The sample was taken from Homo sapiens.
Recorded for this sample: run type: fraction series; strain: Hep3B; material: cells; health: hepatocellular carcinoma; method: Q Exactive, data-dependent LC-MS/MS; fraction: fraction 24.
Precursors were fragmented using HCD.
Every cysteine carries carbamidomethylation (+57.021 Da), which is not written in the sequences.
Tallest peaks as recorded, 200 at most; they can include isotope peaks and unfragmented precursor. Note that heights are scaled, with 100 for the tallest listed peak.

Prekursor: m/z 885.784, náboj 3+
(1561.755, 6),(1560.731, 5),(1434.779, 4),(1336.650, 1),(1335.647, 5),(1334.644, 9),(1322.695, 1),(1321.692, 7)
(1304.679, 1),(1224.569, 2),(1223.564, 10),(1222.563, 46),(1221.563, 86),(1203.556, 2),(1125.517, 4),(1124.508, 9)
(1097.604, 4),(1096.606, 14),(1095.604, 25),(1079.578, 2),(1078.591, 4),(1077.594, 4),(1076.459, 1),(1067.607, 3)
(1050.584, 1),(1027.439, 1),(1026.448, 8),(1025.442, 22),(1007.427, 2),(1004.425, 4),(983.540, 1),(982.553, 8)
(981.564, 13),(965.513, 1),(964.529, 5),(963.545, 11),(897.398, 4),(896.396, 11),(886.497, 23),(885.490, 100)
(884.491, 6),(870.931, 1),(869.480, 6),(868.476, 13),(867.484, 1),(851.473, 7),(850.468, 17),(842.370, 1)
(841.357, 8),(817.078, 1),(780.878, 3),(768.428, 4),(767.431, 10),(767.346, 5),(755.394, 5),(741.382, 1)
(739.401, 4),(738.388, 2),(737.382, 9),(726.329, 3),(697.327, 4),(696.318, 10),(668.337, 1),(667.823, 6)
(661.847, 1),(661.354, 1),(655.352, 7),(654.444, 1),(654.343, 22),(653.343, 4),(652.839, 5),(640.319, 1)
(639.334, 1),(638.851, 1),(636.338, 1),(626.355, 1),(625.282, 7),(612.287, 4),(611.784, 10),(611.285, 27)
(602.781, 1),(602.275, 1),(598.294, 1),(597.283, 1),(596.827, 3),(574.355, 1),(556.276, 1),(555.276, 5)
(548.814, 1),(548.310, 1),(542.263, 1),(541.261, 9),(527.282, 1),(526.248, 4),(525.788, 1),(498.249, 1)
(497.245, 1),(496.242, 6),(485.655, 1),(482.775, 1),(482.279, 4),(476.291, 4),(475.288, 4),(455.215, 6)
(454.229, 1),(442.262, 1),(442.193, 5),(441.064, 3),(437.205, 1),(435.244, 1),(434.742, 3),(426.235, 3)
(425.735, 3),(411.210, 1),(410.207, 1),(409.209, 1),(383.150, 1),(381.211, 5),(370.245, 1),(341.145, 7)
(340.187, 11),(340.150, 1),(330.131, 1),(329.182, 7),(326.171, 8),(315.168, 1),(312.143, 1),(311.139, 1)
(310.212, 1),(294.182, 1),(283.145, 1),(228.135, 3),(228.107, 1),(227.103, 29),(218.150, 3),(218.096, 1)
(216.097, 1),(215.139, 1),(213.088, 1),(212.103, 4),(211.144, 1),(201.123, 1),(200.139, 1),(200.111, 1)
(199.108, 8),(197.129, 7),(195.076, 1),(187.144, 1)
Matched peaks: 218.150 y2+, 381.211 y3+, 496.242 y4+, 625.282 y5+, 696.318 y6+, 767.346 y7+, 896.396 y8+, 1025.442 y9+, 1124.508 y10+, 1221.563 y11+, 611.285 y11++, 1334.644 y12+, 667.823 y12++, 1560.731 y14+, 780.878 y14++, 211.144 b2+, 340.187 b3+, 555.276 b5+, 654.343 b6+, 767.431 b7+, 868.476 b8+, 981.564 b9+, 1095.604 b10+, 1321.692 b12+, 1434.779 b13+, 200.139 y2-H2O+, 201.123 y2-NH3+, 340.150 y6-NH3++, 1007.427 y9-H2O+, 1203.556 y11-H2O+, 602.275 y11-H2O++, 409.209 b4-H2O+, 636.338 b6-H2O+, 850.468 b8-H2O+, 963.545 b9-H2O+, 964.529 b9-NH3+, 1077.594 b10-H2O+, 1304.679 b12-NH3+, 527.282 a5+, 1067.607 a10+, 187.144 int(IT-CO), 197.129 int(PV), 199.108 int(PE-CO), 212.103 int(NP), 215.139 int(IT), 216.097 int(SQ), 227.103 int(PE), 228.135 int(QV), 310.212 int(LPV), 315.168 int(SQV), 326.171 int(PVE), 329.182 int(TIN), 330.131 int(EEA), 341.145 int(NPE), 426.235 int(TINP), 442.193 int(PESQ), 442.262 int(QVIT), 454.229 int(INPE), 455.215 int(PVEE), 526.248 int(PVEEA), 541.261 int(PESQV), 597.283 int(PVEEAA), 200.111 int(PE-CO) isotope, 228.107 int(PE) isotope, 497.245 y4+ isotope, 542.263 int(PESQV) isotope, 556.276 b5+ isotope, 602.781 y11-H2O++ isotope, 611.784 y11++ isotope, 612.287 y11++ 2nd isotope, 655.352 b6+ isotope, 697.327 y6+ isotope, 768.428 b7+ isotope, 851.473 b8-H2O+ isotope, 869.480 b8+ isotope, 897.398 y8+ isotope, 1026.448 y9+ isotope, 1078.591 b10-H2O+ isotope, 1096.606 b10+ isotope, 1097.604 b10+ 2nd isotope, 1125.517 y10+ isotope, 1222.563 y11+ isotope, 1223.564 y11+ 2nd isotope, 1224.569 y11+ 3rd isotope, 1322.695 b12+ isotope, 1335.647 y12+ isotope, 1336.650 y12+ 2nd isotope
Proposed sequence: IPESQVITINPELPVEEAAEDYAK
Est. probability: 95%
Formula: C118H187N27O42
Calculated mass: 2654.3327 Da
Cleavages seen: 19 of 23
Protein match: 6-phosphogluconolactonase (PGLS, O95336)
Location: 105-128
Species: Homo sapiens
Neutral mass: 2654.330 Da